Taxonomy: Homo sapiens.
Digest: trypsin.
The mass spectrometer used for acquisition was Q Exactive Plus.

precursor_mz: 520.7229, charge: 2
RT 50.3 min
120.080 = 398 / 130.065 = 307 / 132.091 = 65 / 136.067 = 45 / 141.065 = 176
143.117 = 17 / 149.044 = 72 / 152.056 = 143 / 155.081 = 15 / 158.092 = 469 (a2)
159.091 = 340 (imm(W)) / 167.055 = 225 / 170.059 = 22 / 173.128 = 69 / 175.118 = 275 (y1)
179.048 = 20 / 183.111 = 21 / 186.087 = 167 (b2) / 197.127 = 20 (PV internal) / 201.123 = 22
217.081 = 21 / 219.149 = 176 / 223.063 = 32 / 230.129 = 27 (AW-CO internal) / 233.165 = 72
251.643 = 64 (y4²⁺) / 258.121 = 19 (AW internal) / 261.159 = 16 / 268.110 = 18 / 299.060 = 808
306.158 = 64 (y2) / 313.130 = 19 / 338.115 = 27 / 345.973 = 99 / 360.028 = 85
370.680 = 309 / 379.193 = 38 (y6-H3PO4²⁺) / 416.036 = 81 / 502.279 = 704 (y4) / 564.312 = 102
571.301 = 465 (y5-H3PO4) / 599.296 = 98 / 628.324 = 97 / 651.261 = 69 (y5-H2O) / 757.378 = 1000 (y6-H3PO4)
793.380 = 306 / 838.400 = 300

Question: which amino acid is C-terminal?
Arginine [R].

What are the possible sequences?
NAWS(ph)PVMR, 0.99

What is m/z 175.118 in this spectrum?
The signal at m/z 175.118 is annotated y1: the last residue (R), charge 1+.

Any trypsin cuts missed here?
Missed sites: 0.

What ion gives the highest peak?
The signal at m/z 757.378 corresponds to y6-H3PO4, namely the last 6 residues (WSPVMR), charge 1+ after loss of phosphoric acid.